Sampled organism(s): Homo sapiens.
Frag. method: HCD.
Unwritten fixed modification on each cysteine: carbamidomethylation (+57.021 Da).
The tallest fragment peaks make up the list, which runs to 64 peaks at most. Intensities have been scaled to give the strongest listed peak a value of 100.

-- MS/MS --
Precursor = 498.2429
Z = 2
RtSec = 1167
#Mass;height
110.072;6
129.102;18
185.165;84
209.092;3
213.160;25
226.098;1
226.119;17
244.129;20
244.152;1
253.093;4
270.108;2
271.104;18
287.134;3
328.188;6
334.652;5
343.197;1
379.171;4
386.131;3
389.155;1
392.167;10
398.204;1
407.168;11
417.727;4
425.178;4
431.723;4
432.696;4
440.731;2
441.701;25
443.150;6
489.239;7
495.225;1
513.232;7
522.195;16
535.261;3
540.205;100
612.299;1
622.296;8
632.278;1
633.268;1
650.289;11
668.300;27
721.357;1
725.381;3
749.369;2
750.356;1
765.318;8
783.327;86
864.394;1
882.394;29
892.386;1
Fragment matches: 271.104 [y(2)], 386.131 [y(3)], 443.150 [y(4)], 540.205 [y(5)], 668.300 [y(6)], 334.652 [y(6)^2+], 783.327 [y(7)], 392.167 [y(7)^2+], 882.394 [y(8)], 441.701 [y(8)^2+], 213.160 [b(2)], 328.188 [b(3)], 725.381 [b(7)], 431.723 [b(8)^2+], 253.093 [y(2)-H2O], 522.195 [y(5)-H2O], 650.289 [y(6)-H2O], 765.318 [y(7)-H2O], 432.696 [y(8)-H2O^2+], 185.165 [a(2)], 489.239 [precursor-H2O^2+], 244.129 [internal DK], 270.108 [internal PGD], 343.197 [internal VDK], 398.204 [internal DKPG], 407.168 [internal PGDH], 110.072 [imm(H)]
Top hit: IVDKPGDHD
Probability correct: 99%
Runners-up: nothing close
Modified residues: none
Monoisotopic mass: 994.4720 Da
Mass error: -0.7 ppm
Cleavages seen: 8 of 8
Taxon: Homo sapiens
Precursor neutral mass: 994.471 Da
Residues whose order the peaks leave open: none